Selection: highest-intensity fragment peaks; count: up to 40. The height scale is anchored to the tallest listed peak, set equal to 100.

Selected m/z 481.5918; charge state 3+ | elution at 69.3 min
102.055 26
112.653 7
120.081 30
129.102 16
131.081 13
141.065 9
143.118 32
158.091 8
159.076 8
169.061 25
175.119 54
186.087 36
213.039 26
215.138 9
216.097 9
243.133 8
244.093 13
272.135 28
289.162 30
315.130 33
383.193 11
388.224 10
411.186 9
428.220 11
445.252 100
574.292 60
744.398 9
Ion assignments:
* 102.055 = immonium E
* 131.081 = internal-SA-CO
* 141.065 = internal-SA-H2O
* 158.091 = a2+
* 159.076 = internal-SA
* 169.061 = b2-NH3+
* 175.119 = y1+
* 186.087 = b2+
* 215.138 = internal-EL-CO
* 216.097 = internal-SAG
* 243.133 = internal-EL
* 244.093 = internal-NE
* 272.135 = y2-NH3+
* 289.162 = y2+
* 315.130 = b3+
* 388.224 = y3+
* 411.186 = b4-NH3+
* 428.220 = b4+
* 445.252 = y4+
* 574.292 = y5+
* 744.398 = y7+
Top hit: ANELISAGLEGVNR
Assignment confidence: 0.99
Mods: none; Molecular formula: C60H103N19O22; Theoretical neutral mass: 1441.7525 Da; Precursor error: +0.7 ppm; Matched intensity: 81%; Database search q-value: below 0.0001; Residues the ladder does not order: A1-N2, I5-A7, G8-L9

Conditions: Species of origin: Microbacterium sp. LEw-1055. Conditions of this sample: strain: Viu22. The peptides come from proteins digested with trypsin. MS instrument: Q Exactive HF.